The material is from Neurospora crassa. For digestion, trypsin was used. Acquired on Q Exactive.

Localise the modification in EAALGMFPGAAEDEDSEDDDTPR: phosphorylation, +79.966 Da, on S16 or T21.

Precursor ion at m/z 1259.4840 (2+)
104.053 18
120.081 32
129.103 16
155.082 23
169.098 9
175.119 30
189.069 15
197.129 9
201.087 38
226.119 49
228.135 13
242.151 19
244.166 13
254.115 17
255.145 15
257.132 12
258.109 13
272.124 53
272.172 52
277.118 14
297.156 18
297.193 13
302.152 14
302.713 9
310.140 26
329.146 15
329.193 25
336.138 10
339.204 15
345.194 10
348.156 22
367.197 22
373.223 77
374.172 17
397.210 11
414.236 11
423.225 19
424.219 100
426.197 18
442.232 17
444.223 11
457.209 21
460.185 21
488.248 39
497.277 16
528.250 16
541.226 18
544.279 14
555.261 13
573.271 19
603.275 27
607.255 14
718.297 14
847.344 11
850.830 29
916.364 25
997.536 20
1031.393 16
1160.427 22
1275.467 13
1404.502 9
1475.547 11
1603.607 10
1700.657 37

y3 at 373.223, y4 at 488.248 and y5 at 603.275: consistent with S16, not with T21. The site of modification is S16; the peptide is EAALGMFPGAAEDEDS(ph)EDDDTPR.

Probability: 99%
Peak assignments:
mz,ion
104.053,imm(M)
120.081,imm(F)
155.082,int PG
175.119,y1
189.069,int GM
201.087,b2
226.119,int PGA
242.151,int ALG
254.115,b3-H2O
255.145,y2-NH3
272.124,b3
272.172,y2
297.156,int PGAA
302.152,int LGM
329.146,int GAAE
336.138,int GMF
367.197,b4-H2O
373.223,y3
414.236,a5
424.219,b5-H2O
426.197,int PGAAE
442.232,b5
488.248,y4
541.226,int PGAAED
555.261,b6-H2O
573.271,b6
603.275,y5
718.297,y6
847.344,y7
850.830,y16-H3PO4(2+)
916.364,y8-H3PO4
1031.393,y9-H3PO4
1160.427,y10-H3PO4
1275.467,y11-H3PO4
1404.502,y12-H3PO4
1475.547,y13-H3PO4
1603.607,y15-H3PO4
1700.657,y16-H3PO4